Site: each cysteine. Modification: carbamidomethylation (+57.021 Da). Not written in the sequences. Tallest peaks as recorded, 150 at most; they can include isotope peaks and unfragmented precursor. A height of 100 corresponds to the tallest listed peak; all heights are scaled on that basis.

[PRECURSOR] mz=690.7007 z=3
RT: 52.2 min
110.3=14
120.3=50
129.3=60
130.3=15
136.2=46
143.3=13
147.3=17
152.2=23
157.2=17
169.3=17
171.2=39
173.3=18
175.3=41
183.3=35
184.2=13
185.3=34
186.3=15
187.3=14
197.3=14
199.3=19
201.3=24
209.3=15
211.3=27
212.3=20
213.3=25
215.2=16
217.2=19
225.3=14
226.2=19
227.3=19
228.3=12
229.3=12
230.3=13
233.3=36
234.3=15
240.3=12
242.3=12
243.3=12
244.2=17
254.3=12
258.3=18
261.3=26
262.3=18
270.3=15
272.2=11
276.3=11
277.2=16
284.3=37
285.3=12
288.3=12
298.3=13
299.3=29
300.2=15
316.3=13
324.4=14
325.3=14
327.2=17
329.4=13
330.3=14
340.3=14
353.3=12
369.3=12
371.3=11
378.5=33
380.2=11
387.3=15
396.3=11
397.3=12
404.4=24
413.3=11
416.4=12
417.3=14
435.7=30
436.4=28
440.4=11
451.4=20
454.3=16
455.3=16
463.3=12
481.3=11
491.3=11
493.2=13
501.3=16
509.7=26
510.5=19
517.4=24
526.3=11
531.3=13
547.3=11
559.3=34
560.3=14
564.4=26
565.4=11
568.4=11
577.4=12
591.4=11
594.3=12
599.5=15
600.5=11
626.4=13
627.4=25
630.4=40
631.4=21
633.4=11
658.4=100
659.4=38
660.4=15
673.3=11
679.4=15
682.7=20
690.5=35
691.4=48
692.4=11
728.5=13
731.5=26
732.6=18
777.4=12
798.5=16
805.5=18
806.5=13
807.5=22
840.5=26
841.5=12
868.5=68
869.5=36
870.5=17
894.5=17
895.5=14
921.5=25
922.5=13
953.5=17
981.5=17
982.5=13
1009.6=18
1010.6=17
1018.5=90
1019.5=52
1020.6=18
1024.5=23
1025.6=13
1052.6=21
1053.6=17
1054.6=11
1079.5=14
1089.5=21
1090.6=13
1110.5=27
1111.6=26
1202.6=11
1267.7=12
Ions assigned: [(175.3, "y1+"), (288.3, "y2+"), (451.4, "y3+"), (564.4, "y4+"), (679.4, "y5+"), (807.5, "y6+"), (921.5, "y7+"), (1018.5, "y8+"), (1089.5, "y9+"), (1202.6, "y10+"), (272.2, "b2+"), (559.3, "b5+"), (658.4, "b6+"), (378.5, "b7++"), (868.5, "b8+"), (981.5, "b9+"), (491.3, "b9++"), (1052.6, "b10+"), (157.2, "y1-H2O+"), (547.3, "y4-NH3+"), (129.3, "a1+"), (244.2, "a2+"), (136.2, "Y immonium"), (560.3, "b5+ 13C"), (565.4, "y4+ 13C"), (659.4, "b6+ 13C"), (869.5, "b8+ 13C"), (922.5, "y7+ 13C"), (982.5, "b9+ 13C"), (1019.5, "y8+ 13C"), (1053.6, "b10+ 13C"), (1090.6, "y9+ 13C")]
Putative peptide: RDDTAVPLLAPNQDIYLR [0.99]
Mods: none
Calculated monoisotopic mass: 2069.0906 Da
Precursor error: -5.0 ppm
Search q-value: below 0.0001
From protein: Protein HemX (hemX, P09127)
Protein's organism: Escherichia coli
Precursor neutral mass: 2069.080 Da

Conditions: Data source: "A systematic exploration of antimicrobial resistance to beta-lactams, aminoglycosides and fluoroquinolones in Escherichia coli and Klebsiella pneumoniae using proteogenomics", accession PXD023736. Species of origin: Escherichia coli. Overnight Mueller-Hinton II broth cultures pelleted; lysis in deoxycholate buffer with heat and sonication, reduction, alkylation, acetone precipitation, trypsin digestion; nano-LC C18 90-min gradient, Orbitrap Fusion Lumos DDA, HCD with ion trap MS/MS. Recorded for this sample: material: cell pellet; medium: Mueller-Hinton II broth; time: overnight culture. The digesting enzyme was trypsin. Fragmentation by HCD; spectra measured on Orbitrap Fusion Lumos. Expect fragment mass errors of up to 0.5 m/z.